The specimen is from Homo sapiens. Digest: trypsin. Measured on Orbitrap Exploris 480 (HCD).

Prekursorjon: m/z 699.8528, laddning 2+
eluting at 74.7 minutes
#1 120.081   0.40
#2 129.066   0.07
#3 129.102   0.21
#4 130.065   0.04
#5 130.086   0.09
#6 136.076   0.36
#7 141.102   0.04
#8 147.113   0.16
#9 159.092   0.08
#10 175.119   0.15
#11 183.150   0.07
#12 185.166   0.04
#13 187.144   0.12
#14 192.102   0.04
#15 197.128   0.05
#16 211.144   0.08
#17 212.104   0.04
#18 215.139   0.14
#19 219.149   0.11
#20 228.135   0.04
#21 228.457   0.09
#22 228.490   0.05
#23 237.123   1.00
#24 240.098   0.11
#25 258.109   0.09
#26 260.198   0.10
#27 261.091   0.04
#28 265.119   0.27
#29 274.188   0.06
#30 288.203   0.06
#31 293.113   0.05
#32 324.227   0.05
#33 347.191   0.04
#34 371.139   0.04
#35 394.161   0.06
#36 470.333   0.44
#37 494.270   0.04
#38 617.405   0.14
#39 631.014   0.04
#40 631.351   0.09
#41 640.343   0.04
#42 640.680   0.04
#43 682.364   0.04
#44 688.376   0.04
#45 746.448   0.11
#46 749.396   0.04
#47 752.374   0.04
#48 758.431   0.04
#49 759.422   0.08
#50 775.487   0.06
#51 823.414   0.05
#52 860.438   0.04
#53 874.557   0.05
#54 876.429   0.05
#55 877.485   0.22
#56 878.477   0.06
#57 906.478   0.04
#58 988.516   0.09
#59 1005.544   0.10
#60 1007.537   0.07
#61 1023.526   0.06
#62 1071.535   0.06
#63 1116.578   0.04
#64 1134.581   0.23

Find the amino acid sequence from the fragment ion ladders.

A neutral mass of 1397.691 Da follows from the precursor at m/z 699.8528 with charge 2+.

y ladder, read from the C-terminal end, beginning with water plus a proton (19.018):
y1 147.113: +128.095 = K
y2 260.198: +113.085 = L/I
y4 470.333: +210.135 = possibly L/I + P (order not shown)
y5 617.405: +147.072 = F
y6 746.448: +129.043 = E
y7 877.485: +131.037 = M
y8 1005.544: +128.059 = Q
y9 1134.581: +129.037 = E
From: last y ion; to: whole peptide (MH+); difference: 264.12 = possibly T + Y (order not shown)

b-ion ladder, read starting at the N-terminus, from a single proton (1.007):
b2 265.119: +264.112 = possibly T + Y (order not shown)
b3 394.161: +129.042 = E

So far the sequence reads [gap 264.112]EQMEF[gap 210.135]LK, with masses in place of the unread parts. Mass does not tell L from I, so L stands for either.

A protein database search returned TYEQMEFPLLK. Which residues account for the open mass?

264.112 Da is TY, whose residues add up to 264.111.
210.135 Da is PL, whose residues add up to 210.137.
Its calculated mass is 1397.690 Da, and the precursor gives 1397.691.

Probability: 99%
Ion assignments: imm F = 120.081; y1-H2O = 129.102; y1-NH3 = 130.086; imm Y = 136.076; y1 = 147.113; PL-CO internal = 183.150; PL internal = 211.144; a2 = 237.123; EQ-H2O internal = 240.098; EQ internal = 258.109; y2 = 260.198; ME internal = 261.091; b2 = 265.119; YE internal = 293.113; PLL internal = 324.227; b3 = 394.161; y4 = 470.333; y8-H2O²⁺ = 494.270; y5 = 617.405; y6 = 746.448; y7 = 877.485; y8-NH3 = 988.516; y8 = 1005.544; y9-H2O = 1116.578; y9 = 1134.581